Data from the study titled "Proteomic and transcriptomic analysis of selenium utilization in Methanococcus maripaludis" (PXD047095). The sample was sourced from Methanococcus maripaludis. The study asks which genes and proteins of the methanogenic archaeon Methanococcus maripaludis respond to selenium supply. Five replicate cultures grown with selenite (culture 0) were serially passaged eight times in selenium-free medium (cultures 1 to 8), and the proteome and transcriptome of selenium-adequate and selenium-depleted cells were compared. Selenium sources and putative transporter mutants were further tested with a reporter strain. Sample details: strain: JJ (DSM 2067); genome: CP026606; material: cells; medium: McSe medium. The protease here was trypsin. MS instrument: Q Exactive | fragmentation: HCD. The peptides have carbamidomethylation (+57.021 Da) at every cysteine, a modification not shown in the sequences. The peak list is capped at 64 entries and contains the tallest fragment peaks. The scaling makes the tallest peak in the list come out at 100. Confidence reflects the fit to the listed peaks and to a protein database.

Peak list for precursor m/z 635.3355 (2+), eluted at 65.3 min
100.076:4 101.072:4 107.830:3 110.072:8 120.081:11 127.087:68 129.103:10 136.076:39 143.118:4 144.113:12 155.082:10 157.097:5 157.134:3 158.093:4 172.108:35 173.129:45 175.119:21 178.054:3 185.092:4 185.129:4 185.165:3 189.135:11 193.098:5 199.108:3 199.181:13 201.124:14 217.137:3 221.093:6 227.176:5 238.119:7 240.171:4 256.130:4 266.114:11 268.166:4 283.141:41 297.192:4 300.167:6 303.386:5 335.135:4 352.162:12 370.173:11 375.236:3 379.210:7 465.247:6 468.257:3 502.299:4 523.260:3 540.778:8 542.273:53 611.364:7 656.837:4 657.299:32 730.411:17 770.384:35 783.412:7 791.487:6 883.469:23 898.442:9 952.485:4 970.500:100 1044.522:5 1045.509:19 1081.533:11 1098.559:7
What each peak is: y8 970.500; y4 542.273; internal SL-CO 173.129; b2-NH3 283.141; immonium Y 136.076; y6 770.384; y5 657.299; y7 883.469; y1 175.119; internal SL 201.124; internal LI-CO 199.181; a1 144.113; b3-NH3 370.173; y9-NH3 1081.533; immonium F 120.081; y9-H2O 2+ 540.778; y9 1098.559; y3 379.210; internal YG 221.093; b2 300.167; internal YG-CO 193.098; internal LI 227.176; immonium Q 101.072; y8-H2O 952.485; y1-NH3 158.093
What it could be: {"K(carb)QSLIDYGFR": 0.45, "(carb)-KQSLIDYGFR": 0.45}
Protein: UvrABC system protein B (uvrB, Q6LZA2); Protein's organism: Methanococcus maripaludis; Precursor neutral mass: 1268.656 Da